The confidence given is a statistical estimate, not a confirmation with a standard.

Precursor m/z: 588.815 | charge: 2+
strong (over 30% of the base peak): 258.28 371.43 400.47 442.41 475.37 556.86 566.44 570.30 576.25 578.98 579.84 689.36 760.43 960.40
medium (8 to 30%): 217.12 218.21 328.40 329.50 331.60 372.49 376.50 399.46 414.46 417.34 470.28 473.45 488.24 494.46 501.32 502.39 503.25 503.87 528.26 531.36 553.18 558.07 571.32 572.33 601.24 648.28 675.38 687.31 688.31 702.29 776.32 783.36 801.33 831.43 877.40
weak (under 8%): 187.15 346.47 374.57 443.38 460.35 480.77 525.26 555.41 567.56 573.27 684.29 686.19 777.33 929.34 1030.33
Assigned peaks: 475.37 y4, 576.25 y5 +T, 689.36 y6 +I, 760.43 y7 +A, 831.43 y8 +A, 960.40 y9 +E, 480.77 y9^2+, 217.12 b2 +SE, 488.24 b5 +EAA, 601.24 b6 +I, 702.29 b7 +T, 801.33 b8 +V, 929.34 b9 +Q, 1030.33 b10 +T, 684.29 b7-H2O, 783.36 b8-H2O, 579.84 precursor-H2O^2+
Matches:
1. SEEAAITVQTK, probability 0.90
Modifications: none
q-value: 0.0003
From protein: DZF domain-containing protein (BEMITA_LOCUS1238, A0A9P0A0M1)
Order taken from the database: S1-E2

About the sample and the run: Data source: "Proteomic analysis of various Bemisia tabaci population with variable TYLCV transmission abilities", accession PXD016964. The sample was obtained from Bemisia tabaci. Sample details: material: whole adult insects; medium: cotton seedlings. The peptides come from proteins digested with trypsin. What were the spectra measured on? LTQ Orbitrap Velos. Fragment tolerance: 0.5 m/z.